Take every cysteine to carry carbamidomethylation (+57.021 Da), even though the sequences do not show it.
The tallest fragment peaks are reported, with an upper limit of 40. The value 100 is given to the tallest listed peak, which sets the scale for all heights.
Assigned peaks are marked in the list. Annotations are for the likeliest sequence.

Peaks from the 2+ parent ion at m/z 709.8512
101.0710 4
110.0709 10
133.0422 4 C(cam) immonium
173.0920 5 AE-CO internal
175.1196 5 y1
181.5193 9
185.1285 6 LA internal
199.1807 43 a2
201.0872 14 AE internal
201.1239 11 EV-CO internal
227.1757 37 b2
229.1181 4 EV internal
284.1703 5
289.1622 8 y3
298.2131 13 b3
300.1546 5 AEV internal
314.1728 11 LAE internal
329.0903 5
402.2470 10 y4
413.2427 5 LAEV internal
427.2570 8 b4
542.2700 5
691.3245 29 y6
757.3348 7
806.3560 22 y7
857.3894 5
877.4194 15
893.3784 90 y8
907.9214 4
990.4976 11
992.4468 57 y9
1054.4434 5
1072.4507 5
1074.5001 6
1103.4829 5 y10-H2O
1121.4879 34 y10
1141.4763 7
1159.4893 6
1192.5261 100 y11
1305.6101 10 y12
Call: ILAEVSDCELGGR
Conf.: 99%
Modifications: only the fixed ones
Calculated monoisotopic mass: 1417.6871 Da
Mass error: +0.5 ppm
Intensity explained: 83%
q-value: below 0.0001
Taxon: Toxoplasma gondii
Residues whose order the peaks leave open: C8-E9

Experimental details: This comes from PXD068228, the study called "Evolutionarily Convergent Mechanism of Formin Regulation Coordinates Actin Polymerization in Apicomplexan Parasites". Organism(s): Toxoplasma gondii ME49. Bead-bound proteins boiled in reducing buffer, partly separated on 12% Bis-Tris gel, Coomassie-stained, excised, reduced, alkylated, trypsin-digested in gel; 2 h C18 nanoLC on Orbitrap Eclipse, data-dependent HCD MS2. Recorded for this sample: strain: ME49; extract: in-gel tryptic digest. Protein digestion was performed with trypsin. Acquisition was done on Orbitrap Eclipse.